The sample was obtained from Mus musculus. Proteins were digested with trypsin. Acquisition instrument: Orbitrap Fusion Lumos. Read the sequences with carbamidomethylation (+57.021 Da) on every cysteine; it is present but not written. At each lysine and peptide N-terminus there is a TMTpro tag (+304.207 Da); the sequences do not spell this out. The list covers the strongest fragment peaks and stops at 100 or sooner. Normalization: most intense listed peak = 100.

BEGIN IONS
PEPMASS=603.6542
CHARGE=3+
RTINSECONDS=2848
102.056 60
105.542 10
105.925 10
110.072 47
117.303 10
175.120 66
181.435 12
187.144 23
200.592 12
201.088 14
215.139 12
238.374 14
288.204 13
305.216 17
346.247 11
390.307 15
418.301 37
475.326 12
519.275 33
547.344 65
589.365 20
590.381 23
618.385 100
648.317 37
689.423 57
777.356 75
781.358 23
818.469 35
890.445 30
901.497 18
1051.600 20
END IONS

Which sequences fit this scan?
LEAAETLEECALR
Match confidence: confident

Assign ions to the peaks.
175.120 → y1
288.204 → y2
519.275 → y4
648.317 → y5
777.356 → y6
890.445 → y7
418.301 → b1
547.344 → b2
618.385 → b3
689.423 → b4
818.469 → b5
901.497 → b6-H2O
390.307 → a1
590.381 → a3
187.144 → internal-TL-CO
201.088 → internal-EA
215.139 → internal-TL
102.056 → Imm-E
305.216 → tag ion

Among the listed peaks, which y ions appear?
y1, y2, y4, y5, y6 and y7.

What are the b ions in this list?
b1, b2, b3, b4 and b5.

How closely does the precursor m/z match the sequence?
Computed m/z 603.6510, giving +5.4 ppm error.

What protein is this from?
Kinesin light chain 4 (Klc4, Q9DBS5), residues 480 to 492.